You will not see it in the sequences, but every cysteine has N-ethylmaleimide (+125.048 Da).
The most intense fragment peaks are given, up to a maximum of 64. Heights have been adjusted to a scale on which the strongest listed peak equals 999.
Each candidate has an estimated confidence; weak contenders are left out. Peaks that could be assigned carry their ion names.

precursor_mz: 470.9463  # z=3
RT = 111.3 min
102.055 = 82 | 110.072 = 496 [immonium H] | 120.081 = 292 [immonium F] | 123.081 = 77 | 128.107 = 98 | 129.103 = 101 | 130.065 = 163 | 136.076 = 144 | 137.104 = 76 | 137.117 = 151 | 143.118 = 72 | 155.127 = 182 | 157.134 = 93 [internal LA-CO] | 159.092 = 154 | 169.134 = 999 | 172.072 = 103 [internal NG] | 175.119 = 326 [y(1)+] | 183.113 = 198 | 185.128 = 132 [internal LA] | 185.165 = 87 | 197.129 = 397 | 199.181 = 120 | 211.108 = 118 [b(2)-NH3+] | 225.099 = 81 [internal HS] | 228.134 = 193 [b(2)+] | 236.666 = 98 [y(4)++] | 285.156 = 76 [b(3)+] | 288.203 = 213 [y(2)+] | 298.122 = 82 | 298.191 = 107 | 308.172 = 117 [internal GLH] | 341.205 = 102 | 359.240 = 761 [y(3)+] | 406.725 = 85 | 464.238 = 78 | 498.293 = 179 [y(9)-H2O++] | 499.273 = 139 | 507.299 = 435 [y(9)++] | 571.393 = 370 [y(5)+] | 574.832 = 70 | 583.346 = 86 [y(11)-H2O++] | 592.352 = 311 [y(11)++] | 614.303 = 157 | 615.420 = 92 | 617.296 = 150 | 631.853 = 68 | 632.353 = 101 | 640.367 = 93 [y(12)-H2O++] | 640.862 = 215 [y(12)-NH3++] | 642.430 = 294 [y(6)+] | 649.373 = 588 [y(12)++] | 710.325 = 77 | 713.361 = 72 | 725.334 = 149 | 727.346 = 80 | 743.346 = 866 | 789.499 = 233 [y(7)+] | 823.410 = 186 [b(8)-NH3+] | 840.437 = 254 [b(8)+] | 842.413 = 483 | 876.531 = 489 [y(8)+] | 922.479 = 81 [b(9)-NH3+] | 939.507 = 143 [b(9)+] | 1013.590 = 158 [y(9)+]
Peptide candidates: {"LNGLHSFAVLALR": 0.99}
Elemental formula: C65H107N19O16
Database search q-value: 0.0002
Species: Drosophila melanogaster
Observed mass: 1409.817 Da

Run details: The sample was obtained from Drosophila melanogaster. Sample details: strain: S2R+; material: cells; silac mix: Hakai knockdown (heavy) vs lacZ control knockdown (light), forward. Digest: trypsin. Note that the data were acquired on Q Exactive Plus with HCD fragmentation.